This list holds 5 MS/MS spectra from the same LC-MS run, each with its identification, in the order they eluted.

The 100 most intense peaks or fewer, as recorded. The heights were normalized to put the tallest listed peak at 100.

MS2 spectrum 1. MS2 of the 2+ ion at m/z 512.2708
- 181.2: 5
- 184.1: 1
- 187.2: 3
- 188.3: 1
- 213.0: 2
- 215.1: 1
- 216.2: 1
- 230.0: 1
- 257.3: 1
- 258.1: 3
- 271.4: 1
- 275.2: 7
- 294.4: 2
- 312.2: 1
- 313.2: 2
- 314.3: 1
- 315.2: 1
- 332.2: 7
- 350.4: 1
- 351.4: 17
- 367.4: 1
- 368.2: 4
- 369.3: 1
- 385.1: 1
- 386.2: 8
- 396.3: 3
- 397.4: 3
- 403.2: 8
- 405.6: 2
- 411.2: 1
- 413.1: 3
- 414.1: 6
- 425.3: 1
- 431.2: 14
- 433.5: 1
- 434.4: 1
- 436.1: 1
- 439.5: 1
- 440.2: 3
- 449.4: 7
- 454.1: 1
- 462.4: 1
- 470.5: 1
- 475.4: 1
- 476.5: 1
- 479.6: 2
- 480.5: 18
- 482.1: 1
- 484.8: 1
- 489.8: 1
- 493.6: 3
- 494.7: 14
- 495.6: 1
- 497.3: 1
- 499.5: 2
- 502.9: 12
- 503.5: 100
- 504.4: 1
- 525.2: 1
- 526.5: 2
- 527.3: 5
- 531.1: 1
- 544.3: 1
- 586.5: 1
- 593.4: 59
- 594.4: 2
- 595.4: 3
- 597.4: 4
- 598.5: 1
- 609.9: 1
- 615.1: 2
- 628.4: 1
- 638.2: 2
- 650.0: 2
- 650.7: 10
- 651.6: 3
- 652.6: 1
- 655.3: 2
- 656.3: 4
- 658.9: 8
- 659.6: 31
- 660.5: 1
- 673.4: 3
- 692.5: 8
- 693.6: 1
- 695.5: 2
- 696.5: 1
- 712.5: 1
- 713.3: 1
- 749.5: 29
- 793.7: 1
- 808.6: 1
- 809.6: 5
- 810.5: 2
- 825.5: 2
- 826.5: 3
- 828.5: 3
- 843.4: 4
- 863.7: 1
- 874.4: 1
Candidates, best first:
1) C(cam)NGVLEGIR(+6) - almost certain, 99%
Cleavages seen: 7 of 8
Peak annotations: 181.2 y1+, 258.1 b2-NH3+, 275.2 b2+, 294.4 y2+, 332.2 b3+, 351.4 y3+, 403.2 a4+, 413.1 b4-H2O+, 414.1 b4-NH3+, 431.2 b4+, 480.5 y4+, 503.5 precursor-H2O++, 527.3 b5-NH3+, 593.4 y5+, 594.4 y5+ iso1, 656.3 b6-NH3+, 673.4 b6+, 692.5 y6+, 693.6 y6+ iso1, 749.5 y7+, 826.5 b8-NH3+, 843.4 b8+

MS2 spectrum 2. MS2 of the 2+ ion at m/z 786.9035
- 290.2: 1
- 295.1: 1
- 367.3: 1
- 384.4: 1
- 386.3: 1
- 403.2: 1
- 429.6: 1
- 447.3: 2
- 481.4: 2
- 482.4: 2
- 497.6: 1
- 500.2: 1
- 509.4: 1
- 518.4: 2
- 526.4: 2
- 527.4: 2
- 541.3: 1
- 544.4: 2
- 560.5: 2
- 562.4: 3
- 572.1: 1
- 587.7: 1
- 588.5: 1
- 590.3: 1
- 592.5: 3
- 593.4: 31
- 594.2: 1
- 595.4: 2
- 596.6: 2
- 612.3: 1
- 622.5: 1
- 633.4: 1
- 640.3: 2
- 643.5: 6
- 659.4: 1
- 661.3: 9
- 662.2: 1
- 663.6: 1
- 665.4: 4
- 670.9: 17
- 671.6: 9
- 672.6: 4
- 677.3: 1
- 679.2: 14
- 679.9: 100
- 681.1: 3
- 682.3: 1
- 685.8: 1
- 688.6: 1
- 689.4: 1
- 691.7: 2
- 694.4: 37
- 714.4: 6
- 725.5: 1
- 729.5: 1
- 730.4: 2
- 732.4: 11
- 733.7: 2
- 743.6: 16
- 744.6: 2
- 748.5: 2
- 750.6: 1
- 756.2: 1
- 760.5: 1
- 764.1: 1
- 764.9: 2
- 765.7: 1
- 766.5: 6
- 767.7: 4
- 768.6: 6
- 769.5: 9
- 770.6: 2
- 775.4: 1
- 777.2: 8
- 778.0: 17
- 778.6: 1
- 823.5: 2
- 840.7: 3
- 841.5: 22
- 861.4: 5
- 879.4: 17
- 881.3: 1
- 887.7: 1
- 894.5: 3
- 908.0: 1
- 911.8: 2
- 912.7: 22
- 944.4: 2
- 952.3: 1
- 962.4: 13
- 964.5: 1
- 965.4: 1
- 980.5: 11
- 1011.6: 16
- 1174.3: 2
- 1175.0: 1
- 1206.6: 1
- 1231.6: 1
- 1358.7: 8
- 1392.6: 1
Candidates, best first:
1) ITPSYVAFTPEGER(+6) - almost certain, 99%
Cleavages seen: 6 of 13
Organism: Mus musculus
Peak annotations: 544.4 b5-H2O+, 562.4 b5+, 593.4 y5+, 594.2 y5+ iso1, 643.5 b6-H2O+, 661.3 b6+, 662.2 b6+ iso1, 670.9 y12-H2O++, 679.9 y12++, 694.4 y6+, 714.4 b7-H2O+, 732.4 b7+, 778.0 precursor-H2O++, 823.5 y7-H2O+, 841.5 y7+, 861.4 b8-H2O+, 879.4 b8+, 894.5 y8-H2O+, 912.7 y8+, 962.4 b9-H2O+, 980.5 b9+, 1011.6 y9+, 1358.7 y12+

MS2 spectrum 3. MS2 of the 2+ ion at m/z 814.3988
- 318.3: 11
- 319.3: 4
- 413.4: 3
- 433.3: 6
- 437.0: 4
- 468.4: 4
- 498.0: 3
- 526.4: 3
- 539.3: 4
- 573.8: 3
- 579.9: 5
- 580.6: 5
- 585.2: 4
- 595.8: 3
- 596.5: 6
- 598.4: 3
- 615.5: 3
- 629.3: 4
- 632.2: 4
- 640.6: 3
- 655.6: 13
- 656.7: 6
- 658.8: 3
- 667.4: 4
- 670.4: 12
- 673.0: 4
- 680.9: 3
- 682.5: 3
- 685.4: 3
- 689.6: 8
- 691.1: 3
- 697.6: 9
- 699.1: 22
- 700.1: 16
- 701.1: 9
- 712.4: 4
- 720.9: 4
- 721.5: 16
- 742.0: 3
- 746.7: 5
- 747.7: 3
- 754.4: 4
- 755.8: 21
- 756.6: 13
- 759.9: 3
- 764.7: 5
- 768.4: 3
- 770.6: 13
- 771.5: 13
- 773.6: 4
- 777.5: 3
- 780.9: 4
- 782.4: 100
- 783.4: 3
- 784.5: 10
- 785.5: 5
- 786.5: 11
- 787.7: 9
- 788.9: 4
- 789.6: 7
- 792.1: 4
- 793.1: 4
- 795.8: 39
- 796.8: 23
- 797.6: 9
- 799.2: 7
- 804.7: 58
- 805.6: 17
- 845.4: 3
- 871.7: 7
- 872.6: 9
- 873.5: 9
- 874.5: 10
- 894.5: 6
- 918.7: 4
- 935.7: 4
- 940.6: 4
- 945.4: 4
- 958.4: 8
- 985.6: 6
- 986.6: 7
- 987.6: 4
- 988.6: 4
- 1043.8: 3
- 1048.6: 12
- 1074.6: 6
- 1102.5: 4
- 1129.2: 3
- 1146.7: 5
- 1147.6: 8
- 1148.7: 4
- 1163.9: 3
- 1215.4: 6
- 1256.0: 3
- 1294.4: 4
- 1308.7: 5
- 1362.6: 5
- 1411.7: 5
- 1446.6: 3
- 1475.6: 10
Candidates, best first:
1) GEMM(ox)DLQHGSLFLK(+6) - highly likely, 90%
2) GEM(ox)MDLQHGSLFLK(+6) - less likely, 10%
The fragments leave the site open.
Cleavages seen: 8 of 13
Organism: Mus musculus
Peak annotations for the first candidate: 318.3 b3+, 413.4 y3+, 526.4 y4+, 670.4 y6+, 721.5 y12++, 958.4 b8+, 1048.6 y9+, 1102.5 b10+, 1146.7 y10-NH3+, 1215.4 b11+, 1362.6 b12+, 1475.6 b13+

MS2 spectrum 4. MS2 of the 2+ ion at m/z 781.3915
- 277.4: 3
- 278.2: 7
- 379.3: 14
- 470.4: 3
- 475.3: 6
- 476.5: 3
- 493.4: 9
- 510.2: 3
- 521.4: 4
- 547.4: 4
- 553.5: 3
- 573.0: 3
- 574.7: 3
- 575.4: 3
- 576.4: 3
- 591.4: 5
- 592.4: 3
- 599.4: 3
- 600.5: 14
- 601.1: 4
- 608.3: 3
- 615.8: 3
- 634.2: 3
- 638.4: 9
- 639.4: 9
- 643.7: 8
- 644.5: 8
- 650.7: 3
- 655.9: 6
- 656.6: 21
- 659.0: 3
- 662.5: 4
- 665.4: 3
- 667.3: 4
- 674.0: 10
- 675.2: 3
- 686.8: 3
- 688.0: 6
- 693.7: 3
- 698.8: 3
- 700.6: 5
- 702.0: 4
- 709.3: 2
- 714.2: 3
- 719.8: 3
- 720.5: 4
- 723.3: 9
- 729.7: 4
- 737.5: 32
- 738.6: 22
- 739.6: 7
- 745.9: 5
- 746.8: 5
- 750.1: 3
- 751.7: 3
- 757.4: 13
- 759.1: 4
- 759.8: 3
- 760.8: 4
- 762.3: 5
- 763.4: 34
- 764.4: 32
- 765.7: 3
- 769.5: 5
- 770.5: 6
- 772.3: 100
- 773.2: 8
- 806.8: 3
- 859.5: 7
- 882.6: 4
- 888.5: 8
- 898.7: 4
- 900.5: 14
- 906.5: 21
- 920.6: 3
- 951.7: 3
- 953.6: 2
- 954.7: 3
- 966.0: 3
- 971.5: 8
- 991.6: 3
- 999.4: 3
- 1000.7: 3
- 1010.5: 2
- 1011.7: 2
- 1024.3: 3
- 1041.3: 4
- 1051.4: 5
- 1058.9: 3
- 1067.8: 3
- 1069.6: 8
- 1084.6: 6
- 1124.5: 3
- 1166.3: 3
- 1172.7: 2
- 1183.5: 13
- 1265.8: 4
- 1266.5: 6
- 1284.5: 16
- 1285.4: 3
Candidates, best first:
1) GSFGELALMYNTPR(+6) - almost certain, 99%
Cleavages seen: 6 of 13
Peak annotations: 278.2 y2+, 379.3 y3+, 475.3 y4-H2O+, 493.4 y4+, 591.4 b6+, 638.4 y5-H2O+, 639.4 y5-NH3+, 644.5 b7-H2O+, 656.6 y5+, 662.5 b7+, 757.4 b8-H2O+, 772.3 precursor-H2O++, 882.6 y7-H2O+, 888.5 b9-H2O+, 900.5 y7+, 906.5 b9+, 953.6 y8-H2O+, 971.5 y8+, 1069.6 b10+, 1183.5 b11+, 1284.5 b12+, 1285.4 b12+ iso1

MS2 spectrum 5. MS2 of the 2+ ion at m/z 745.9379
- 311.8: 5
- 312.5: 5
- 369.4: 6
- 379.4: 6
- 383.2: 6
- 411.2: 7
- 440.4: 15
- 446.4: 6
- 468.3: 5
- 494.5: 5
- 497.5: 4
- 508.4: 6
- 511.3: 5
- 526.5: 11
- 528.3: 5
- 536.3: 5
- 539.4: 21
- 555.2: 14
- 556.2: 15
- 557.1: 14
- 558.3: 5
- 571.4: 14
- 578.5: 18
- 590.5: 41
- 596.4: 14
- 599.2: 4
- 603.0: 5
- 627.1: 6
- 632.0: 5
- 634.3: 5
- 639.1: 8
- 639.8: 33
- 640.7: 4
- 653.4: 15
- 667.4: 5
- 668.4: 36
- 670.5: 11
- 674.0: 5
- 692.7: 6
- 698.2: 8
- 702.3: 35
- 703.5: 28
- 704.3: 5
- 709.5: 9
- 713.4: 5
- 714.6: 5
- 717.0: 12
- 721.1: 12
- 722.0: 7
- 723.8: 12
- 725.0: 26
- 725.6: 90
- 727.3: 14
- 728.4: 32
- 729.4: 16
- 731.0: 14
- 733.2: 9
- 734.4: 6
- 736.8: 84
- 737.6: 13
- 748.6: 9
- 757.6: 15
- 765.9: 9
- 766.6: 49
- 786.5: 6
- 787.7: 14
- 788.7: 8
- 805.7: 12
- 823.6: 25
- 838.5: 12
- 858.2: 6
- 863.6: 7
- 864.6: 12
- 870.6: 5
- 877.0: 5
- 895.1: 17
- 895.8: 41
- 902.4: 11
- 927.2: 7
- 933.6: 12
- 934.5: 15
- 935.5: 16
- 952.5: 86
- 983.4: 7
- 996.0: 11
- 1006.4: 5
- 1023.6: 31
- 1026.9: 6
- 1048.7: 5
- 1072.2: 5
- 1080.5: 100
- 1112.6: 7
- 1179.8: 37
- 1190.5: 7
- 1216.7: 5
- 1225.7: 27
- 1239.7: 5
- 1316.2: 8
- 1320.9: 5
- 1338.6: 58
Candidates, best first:
1) VLVVGAGGIGC(cam)ELLK(+6) - almost certain, 99%
Cleavages seen: 13 of 14
Organism: Mus musculus
Peak annotations: 379.4 y3+, 383.2 a4+, 440.4 a5+, 468.3 b5+, 508.4 y4+, 511.3 a6+, 539.4 b6+, 578.5 b7-H2O+, 590.5 y12++, 596.4 b7+, 639.8 y13++, 653.4 b8+, 668.4 y5+, 725.6 y6+, 736.8 precursor-H2O++, 748.6 b9-H2O+, 766.6 b9+, 823.6 b10+, 838.5 y7+, 895.8 y8+, 934.5 y9-H2O+, 935.5 y9-NH3+, 952.5 y9+, 983.4 b11+, 1023.6 y10+, 1080.5 y11+, 1112.6 b12+, 1179.8 y12+, 1225.7 b13+, 1320.9 b14-H2O+, 1338.6 b14+

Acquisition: The sample was prepared from Mus musculus. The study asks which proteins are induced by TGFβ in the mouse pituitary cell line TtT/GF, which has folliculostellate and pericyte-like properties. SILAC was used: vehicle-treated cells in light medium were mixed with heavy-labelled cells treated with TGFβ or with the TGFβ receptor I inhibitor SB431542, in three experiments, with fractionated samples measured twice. Experimental condition: strain: TtT/GF; material: cultured cells; silac mix: vehicle (light) and SB431542 TGFβ receptor I inhibitor (heavy); fraction: fraction 8. Proteins were cut into peptides with trypsin. MS used: LTQ Orbitrap. The fragment scans are low resolution (about ±0.5 m/z).